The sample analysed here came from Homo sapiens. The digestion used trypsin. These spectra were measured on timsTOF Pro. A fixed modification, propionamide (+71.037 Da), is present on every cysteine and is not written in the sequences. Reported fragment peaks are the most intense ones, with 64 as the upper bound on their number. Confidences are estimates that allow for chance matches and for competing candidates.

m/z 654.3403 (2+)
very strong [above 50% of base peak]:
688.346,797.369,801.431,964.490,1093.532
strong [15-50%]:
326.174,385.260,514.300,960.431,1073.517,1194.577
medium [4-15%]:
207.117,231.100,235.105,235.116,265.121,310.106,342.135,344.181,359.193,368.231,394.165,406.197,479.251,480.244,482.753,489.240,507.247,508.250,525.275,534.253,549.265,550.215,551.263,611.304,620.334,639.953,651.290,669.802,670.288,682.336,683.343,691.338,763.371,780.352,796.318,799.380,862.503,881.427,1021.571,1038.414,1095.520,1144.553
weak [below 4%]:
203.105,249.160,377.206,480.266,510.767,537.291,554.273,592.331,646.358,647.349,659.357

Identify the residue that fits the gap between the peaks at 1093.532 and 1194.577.
Observed difference: 101.045. Matching residue: threonine (T). Residue mass: 101.048.

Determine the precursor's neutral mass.
That works out to 1306.666 Da: (m/z − 1.00728) × 2.

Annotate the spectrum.
y3 385.260
y4 514.300
y5 688.346
y6 801.431
y7 964.490
y7++ 482.753
y8 1093.532
y9 1194.577
b3 344.181
b4 507.247
b5 620.334
y3-NH3 368.231
b3-H2O 326.174
b4-H2O 489.240
a4 479.251
int TE 231.100
int TEY 394.165
int EYL 406.197

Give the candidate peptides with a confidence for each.
ITEYLCEPLR [confident]
Probable co-eluting peptide: YALYDASFETK (2+, m/z 654.32): y3 377.206, y5 611.304, y7 797.369, y8 960.431, y9 1073.517, y10 1144.553